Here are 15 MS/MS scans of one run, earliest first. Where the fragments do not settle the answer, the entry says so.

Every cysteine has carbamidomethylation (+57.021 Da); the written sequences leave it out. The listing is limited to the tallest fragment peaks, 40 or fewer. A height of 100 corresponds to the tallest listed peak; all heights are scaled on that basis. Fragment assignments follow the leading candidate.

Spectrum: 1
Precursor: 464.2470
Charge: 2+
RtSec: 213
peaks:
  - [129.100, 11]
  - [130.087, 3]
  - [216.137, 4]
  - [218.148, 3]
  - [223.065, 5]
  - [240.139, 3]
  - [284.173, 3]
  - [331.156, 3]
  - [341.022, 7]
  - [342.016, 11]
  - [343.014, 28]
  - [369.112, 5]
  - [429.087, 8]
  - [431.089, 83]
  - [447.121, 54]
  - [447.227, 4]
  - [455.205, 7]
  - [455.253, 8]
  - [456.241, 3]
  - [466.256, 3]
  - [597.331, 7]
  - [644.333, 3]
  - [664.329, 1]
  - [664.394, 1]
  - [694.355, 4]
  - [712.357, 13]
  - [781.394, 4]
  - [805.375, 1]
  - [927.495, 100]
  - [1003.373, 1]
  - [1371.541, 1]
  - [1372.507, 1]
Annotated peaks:
- 130.09: y1-NH3
- 216.14: b2
- 284.17: y2
- 331.16: b3
- 597.33: y5
- 644.33: b6
- 694.36: y6-H2O
- 712.36: y6
- 781.39: b7
- 927.50: parent
First choice: SKDLEAHK
Confidence: leaning

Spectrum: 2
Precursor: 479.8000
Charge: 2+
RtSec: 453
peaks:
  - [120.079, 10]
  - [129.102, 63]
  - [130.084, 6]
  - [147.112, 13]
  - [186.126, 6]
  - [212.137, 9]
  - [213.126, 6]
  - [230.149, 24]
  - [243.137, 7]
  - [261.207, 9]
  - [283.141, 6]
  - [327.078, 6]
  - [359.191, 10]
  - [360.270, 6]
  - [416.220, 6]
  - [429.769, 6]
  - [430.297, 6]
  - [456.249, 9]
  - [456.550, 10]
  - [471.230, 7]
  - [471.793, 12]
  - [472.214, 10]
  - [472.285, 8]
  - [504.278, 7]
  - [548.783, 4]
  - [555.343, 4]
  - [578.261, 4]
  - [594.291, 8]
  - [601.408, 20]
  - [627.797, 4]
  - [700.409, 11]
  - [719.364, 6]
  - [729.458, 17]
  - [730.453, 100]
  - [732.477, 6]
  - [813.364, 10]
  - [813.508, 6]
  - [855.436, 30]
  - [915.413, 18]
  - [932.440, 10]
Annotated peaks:
- 129.10: y1-H2O
- 130.08: y1-NH3
- 147.11: y1
- 212.14: b2-H2O
- 230.15: b2
- 359.19: b3
- 430.30: y4
First choice: TKEAVAVLK
Confidence: tentative
Alternative assignments: TKELGVAIK [doubtful]

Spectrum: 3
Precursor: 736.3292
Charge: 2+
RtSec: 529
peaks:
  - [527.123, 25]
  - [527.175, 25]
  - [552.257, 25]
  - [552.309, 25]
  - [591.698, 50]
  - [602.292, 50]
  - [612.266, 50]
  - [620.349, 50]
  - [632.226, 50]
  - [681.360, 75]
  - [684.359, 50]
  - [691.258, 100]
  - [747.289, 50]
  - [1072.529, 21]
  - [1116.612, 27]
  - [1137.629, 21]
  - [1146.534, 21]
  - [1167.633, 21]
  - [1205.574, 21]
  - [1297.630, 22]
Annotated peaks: no ion series assigned
First choice: no reliable match

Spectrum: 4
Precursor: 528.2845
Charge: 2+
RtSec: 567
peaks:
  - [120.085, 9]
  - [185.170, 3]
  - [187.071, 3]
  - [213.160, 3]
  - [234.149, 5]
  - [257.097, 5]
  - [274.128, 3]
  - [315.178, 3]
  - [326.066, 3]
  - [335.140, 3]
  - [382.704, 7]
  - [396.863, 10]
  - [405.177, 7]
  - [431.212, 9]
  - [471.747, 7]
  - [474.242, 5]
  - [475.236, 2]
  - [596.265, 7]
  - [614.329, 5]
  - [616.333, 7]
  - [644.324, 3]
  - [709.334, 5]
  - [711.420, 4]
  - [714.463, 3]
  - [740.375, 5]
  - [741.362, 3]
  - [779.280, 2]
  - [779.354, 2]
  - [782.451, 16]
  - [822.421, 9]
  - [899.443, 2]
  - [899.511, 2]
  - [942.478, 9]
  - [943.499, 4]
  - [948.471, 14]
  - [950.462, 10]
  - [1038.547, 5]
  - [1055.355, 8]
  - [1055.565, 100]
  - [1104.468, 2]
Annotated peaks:
- 234.15: y2
- 471.75: y8^2
- 596.27: b5
- 709.33: b6
- 711.42: y6
- 782.45: y7
- 822.42: b7
- 942.48: y8
- 1055.57: parent
First choice: ICANHLISK
Confidence: fairly confident

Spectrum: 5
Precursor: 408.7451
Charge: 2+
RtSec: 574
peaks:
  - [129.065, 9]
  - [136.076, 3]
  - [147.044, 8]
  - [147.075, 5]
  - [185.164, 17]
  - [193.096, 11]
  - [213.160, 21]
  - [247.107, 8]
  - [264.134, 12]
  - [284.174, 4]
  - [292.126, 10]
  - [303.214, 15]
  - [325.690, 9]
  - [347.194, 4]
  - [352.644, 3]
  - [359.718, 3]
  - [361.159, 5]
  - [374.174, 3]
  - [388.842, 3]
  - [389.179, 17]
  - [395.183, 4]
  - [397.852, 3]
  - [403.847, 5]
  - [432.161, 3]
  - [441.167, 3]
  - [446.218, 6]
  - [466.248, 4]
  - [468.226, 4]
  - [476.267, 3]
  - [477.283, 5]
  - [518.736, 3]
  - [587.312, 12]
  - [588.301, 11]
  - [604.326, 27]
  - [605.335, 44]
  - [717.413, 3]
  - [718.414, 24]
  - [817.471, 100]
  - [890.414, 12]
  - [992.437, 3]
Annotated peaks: no ion series assigned
First choice: no reliable match

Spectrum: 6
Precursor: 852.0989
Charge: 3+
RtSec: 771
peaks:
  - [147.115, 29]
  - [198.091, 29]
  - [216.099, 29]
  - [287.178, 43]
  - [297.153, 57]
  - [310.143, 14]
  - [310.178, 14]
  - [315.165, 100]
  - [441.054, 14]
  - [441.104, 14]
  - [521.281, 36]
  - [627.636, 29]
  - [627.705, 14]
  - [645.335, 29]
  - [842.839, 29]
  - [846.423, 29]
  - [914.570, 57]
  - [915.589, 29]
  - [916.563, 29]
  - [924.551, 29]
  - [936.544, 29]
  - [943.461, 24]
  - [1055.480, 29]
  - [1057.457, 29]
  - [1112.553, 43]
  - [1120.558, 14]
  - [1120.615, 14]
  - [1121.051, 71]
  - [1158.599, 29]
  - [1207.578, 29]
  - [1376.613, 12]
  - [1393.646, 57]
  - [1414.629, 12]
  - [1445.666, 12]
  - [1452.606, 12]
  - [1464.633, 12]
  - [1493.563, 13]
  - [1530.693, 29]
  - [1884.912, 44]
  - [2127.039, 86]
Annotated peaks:
- 147.12: y1
- 216.10: b2
- 297.15: b3-H2O
- 315.17: b3
- 846.42: parent-NH3^3
- 924.55: y9
- 1055.48: b10-NH3
- 1120.56: y22^2
- 1414.63: b14
- 1884.91: y19
- 2127.04: y21
First choice: NTVLNQSSDINNGGESKPVPTPTGK
Confidence: fairly confident

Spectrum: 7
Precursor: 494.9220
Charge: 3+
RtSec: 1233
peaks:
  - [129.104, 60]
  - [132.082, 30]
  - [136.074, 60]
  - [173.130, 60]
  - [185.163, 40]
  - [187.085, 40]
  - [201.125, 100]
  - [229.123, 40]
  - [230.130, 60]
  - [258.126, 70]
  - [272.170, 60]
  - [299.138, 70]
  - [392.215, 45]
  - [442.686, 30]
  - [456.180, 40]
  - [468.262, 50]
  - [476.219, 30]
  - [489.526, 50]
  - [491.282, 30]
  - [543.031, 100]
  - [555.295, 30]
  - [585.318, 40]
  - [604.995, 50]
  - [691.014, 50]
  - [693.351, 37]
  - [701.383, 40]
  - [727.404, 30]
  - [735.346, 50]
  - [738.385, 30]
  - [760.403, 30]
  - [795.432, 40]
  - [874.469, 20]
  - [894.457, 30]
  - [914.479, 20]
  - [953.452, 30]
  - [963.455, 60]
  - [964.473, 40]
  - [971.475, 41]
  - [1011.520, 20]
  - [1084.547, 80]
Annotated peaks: no ion series assigned
First choice: no confident match

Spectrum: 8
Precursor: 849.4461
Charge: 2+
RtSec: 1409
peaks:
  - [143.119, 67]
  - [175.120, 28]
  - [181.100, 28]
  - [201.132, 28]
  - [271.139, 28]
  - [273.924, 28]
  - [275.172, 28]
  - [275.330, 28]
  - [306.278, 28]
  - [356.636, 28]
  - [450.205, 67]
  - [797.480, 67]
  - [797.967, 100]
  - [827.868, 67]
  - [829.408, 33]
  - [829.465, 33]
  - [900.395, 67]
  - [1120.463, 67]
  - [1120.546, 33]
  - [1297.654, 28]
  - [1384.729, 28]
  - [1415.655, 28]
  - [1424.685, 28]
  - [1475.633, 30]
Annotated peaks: no ion series assigned
First choice: no peptide assigned

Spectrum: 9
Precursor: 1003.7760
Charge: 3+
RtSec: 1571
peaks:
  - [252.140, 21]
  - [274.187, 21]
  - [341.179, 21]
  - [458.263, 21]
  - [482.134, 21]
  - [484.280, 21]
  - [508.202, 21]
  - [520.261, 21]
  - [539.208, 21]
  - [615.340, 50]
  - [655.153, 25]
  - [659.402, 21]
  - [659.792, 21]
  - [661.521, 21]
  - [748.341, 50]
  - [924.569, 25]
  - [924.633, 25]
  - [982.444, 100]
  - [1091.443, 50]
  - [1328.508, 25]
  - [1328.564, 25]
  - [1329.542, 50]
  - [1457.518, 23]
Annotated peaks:
- 274.19: y2
- 508.20: int(YNET)
- 615.34: b6
- 748.34: y6
- 982.44: y8
First choice: TSVEVVTIYNETESECDAAYCGEQVR
Confidence: tentative

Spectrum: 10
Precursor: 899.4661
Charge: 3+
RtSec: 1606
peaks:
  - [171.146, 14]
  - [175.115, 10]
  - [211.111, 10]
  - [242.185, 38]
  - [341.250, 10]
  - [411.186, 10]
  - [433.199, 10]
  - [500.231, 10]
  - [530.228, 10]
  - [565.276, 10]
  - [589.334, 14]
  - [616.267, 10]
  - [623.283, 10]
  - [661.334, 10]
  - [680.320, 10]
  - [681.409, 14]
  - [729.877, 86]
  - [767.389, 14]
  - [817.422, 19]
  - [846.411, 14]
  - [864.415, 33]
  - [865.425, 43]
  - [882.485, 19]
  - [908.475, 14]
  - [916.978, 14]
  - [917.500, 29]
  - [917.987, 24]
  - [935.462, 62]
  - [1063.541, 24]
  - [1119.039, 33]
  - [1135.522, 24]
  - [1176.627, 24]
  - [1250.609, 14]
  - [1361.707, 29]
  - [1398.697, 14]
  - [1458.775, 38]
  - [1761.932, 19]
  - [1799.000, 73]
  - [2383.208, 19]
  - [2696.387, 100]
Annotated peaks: no ion series assigned
First choice: none found

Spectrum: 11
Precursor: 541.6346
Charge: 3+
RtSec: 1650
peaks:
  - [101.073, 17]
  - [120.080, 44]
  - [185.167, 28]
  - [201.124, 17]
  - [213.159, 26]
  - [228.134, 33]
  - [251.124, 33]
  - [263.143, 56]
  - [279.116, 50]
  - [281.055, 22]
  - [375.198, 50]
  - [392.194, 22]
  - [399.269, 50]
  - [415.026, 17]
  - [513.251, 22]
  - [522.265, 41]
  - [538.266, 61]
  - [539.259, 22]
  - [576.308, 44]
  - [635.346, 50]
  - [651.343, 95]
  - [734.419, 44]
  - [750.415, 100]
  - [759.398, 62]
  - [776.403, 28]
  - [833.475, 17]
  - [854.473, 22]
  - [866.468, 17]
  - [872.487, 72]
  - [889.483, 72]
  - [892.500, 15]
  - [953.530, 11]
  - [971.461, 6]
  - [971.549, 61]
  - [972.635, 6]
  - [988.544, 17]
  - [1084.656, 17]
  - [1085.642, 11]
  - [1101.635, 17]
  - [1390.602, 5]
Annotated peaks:
- 120.08: F immonium
- 201.12: int(LS)
- 213.16: int(IV)
- 375.20: y3
- 538.27: y4
- 651.34: y5
- 750.42: y6
- 759.40: b7
- 854.47: b8-H2O
- 872.49: b8
- 953.53: b9-H2O
- 971.55: b9
- 1084.66: b10
First choice: FKLSPEGIVIYAER via the M+1 peak
Confidence: leaning

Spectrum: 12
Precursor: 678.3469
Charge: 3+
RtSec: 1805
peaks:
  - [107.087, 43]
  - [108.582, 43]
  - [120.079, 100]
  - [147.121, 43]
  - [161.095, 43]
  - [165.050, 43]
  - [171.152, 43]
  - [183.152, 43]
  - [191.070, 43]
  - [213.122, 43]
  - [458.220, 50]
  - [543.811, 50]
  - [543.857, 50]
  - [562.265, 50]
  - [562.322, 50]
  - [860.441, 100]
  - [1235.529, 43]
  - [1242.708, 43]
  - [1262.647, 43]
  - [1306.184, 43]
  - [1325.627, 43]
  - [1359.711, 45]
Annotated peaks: no ion series assigned
First choice: no peptide assigned

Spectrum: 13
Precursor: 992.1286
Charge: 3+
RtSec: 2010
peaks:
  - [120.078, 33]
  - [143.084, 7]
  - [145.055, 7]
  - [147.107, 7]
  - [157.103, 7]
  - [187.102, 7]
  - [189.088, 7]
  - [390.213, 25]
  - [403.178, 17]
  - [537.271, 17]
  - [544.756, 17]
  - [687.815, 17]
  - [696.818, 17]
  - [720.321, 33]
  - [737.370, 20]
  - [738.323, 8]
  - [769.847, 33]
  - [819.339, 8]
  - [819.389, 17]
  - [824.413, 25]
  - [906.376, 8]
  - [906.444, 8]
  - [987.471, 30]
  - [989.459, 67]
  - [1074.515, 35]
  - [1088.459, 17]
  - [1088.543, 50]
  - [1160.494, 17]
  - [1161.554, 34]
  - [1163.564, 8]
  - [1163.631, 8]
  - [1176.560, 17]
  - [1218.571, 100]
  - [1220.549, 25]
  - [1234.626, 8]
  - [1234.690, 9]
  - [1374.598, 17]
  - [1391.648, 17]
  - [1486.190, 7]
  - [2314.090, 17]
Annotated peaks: no ion series assigned
First choice: unknown

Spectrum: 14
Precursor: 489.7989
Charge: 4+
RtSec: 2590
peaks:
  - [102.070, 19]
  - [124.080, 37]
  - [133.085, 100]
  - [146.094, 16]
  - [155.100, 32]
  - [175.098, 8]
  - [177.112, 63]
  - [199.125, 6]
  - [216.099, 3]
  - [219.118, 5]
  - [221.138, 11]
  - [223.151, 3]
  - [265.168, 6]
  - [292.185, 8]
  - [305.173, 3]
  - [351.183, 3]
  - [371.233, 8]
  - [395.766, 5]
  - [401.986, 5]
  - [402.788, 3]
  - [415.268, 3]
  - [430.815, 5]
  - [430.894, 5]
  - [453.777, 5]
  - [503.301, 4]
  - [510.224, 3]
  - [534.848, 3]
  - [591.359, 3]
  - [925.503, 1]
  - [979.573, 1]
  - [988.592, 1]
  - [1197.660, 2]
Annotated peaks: no ion series assigned
First choice: not identified

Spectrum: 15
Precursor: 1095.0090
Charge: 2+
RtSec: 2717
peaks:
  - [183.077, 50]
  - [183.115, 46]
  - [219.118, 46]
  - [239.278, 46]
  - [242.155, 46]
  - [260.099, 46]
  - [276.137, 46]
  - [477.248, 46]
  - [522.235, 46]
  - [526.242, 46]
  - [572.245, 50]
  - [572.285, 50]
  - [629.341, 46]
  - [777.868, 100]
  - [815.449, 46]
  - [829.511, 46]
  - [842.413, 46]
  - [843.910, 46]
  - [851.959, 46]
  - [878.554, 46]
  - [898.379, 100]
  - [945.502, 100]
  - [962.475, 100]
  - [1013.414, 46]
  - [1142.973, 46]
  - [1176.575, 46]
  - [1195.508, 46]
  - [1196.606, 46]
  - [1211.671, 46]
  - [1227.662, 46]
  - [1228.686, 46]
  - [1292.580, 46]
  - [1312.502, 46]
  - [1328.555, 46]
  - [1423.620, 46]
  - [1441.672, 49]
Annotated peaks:
- 898.38: b8
- 1013.41: b9
- 1328.56: b12
- 1423.62: b13-H2O
- 1441.67: b13
First choice: AFTTSENFDVDTLIEEATSV
Confidence: tentative

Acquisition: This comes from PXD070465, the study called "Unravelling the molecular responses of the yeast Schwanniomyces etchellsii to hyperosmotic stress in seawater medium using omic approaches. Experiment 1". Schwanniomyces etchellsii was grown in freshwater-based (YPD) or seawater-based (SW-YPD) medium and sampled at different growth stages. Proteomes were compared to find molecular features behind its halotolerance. Cells lysed, protein cleaned on 1D SDS-PAGE gel, trypsin digestion; nanoLC C18, 45 min gradient, TripleTOF 6600plus in SWATH mode, spectral library from gel slices. Conditions of this sample: organism: Schwanniomyces etchellsii; strain: CECT 11406; material: yeast cells. Peptides were produced with trypsin as the protease. The experiment used TripleTOF 6600+ as its mass spectrometer.